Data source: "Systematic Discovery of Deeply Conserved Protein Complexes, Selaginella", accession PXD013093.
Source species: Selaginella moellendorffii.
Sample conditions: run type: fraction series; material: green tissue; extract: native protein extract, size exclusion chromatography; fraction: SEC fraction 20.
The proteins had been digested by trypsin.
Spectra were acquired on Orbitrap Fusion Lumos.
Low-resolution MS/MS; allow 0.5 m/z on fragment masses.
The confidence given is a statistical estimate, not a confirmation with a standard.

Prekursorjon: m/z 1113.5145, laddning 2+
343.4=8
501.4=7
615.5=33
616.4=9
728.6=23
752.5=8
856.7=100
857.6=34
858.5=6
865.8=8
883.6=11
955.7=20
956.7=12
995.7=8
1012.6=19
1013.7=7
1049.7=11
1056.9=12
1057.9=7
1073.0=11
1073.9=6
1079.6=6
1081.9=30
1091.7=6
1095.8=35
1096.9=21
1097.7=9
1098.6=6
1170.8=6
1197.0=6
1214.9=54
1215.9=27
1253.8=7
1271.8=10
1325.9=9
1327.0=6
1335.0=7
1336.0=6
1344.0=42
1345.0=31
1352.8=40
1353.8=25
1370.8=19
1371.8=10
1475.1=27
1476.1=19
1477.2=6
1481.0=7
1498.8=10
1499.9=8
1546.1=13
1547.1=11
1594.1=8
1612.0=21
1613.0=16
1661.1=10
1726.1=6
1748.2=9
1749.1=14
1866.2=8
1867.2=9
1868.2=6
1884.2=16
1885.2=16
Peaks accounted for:
343.4  y3+
501.4  y5+
615.5  y6+
616.4  y6+ isotope
728.6  y7+
752.5  b7+
856.7  y8+
857.6  y8+ isotope
865.8  y17-H2O++
883.6  b8+
955.7  y9+
956.7  y9+ isotope
995.7  y19-H2O++
1012.6  b9+
1013.7  b9+ isotope
1056.9  y10+
1057.9  y10+ isotope
1170.8  b11+
1214.9  y12+
1215.9  y12+ isotope
1253.8  b12-H2O+
1271.8  b12+
1325.9  y13-H2O+
1327.0  y13-H2O+ isotope
1344.0  y13+
1345.0  y13+ isotope
1352.8  b13-H2O+
1353.8  b13-H2O+ isotope
1370.8  b13+
1371.8  b13+ isotope
1475.1  y14+
1476.1  y14+ isotope
1481.0  b14-H2O+
1498.8  b14+
1499.9  b14+ isotope
1546.1  y15+
1547.1  y15+ isotope
1612.0  b15+
1613.0  b15+ isotope
1661.1  y16+
1726.1  b16+
1748.2  y17+
1884.2  b18+
1885.2  b18+ isotope
Peptide: AM(+15.99)M(+15.99)ISDAMETGTVQINSAPAR
P(correct): 98%
Modified residues: oxidation on M2 and oxidation on M3
Formula: C89H152N26O34S3
Theoretical neutral mass: 2225.0126 Da
Mass error: +0.8 ppm
Explained intensity: 79%
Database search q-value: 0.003
Protein: NADP-dependent glyceraldehyde-3-phosphate dehydrogenase (SELMODRAFT_270375, D8QWI7)
Protein's organism: Selaginella moellendorffii
Measured neutral mass: 2225.014 Da
Stretches of unproven order: A1-I4, T10-G11, S17-A18, P19-R21